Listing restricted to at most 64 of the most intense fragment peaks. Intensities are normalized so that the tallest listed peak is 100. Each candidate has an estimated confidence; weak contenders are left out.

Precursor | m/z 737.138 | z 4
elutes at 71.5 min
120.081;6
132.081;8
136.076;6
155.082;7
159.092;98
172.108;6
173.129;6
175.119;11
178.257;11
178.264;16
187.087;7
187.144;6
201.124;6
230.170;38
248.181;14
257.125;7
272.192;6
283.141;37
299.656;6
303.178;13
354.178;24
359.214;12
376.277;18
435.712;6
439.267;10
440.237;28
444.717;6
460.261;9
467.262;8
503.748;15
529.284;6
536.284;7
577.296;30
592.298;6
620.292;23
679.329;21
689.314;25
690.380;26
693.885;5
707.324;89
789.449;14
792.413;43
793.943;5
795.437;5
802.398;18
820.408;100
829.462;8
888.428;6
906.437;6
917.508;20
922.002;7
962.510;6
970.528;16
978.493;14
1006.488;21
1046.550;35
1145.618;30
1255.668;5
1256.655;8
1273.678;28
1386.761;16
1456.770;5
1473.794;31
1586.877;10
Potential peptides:
1) (+229.16)-ETC(+57.02)SLWPGQALSLQVEQVLHHQR - 0.99
PTMs: a TMT 6/10/11-plex tag on the N-terminus and carbamidomethylation on C3
Calculated monoisotopic mass: 2944.5180 Da
Intensity explained: 84%
Source protein: Spermidine synthase (Srm, A0A8C2M5T6)
Organism: Cricetulus griseus
Observed mass: 2944.523 Da
Peak labels:
b5	820.41
imm. W	159.09
b4	707.32
a5	792.41
cleaved tag	230.17
PGQ internal	283.14
y8	1046.55
y12	1473.79
y4	577.30
y9	1145.62
y10	1273.68
y3	440.24
y5	690.38
b4-18	689.31
PGQA internal	354.18
b3	620.29
a4	679.33
b6	1006.49
y7	917.51
b5-18	802.40
y17^2	970.53
y11	1386.76
a6	978.49
y6	789.45
y2	303.18
b1	359.21
y1	175.12
y13	1586.88
b2	460.26
y10-17	1256.66
PGQAL internal	467.26
y14^2	829.46
y16^2	922.00
PG internal	155.08
GQA internal	257.13
SL internal	201.12
SL-28 internal	173.13
a3	592.30
y13^2	793.94
y12-17	1456.77
y11^2	693.89
y10-18	1255.67

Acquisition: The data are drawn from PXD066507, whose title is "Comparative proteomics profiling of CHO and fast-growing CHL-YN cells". Species: Cricetulus griseus. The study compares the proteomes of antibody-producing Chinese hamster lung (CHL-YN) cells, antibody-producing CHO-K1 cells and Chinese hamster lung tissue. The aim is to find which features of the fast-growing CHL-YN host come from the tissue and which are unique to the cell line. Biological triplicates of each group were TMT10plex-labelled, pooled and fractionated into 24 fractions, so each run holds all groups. Recorded for this sample: tmt channels: CHO-K1-IgG cells, CHL-YN-IgG cells, lung tissue (triplicates); fraction: 12. The proteins had been digested by trypsin. The mass spectrometer used was Orbitrap Fusion Lumos, with HCD as the fragmentation method.